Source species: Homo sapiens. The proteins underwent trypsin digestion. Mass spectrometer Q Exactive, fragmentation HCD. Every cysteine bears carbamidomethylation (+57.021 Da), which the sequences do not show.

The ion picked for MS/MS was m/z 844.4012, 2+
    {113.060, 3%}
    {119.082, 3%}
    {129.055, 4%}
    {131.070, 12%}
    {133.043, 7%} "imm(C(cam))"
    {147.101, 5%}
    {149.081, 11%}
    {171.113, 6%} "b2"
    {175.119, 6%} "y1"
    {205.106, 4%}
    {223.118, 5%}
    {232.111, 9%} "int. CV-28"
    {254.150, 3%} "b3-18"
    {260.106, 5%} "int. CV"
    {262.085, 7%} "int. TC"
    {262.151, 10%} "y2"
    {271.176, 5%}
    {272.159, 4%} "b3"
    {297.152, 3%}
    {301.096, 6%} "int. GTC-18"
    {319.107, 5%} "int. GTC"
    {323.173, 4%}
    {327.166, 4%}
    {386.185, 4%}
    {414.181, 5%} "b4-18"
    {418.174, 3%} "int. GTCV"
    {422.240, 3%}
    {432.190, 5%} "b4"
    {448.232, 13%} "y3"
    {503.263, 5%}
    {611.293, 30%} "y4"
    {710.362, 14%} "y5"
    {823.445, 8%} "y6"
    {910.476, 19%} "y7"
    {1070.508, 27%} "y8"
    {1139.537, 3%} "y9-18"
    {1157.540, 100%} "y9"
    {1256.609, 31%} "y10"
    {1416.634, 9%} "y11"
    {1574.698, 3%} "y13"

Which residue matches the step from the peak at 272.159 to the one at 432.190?
Gap: 160.031 | Match: cysteine (C) with carbamidomethylation | Residue mass: 160.031

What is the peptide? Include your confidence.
{"LGTCVSCSLVYWSR": 0.99}

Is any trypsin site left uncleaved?
No.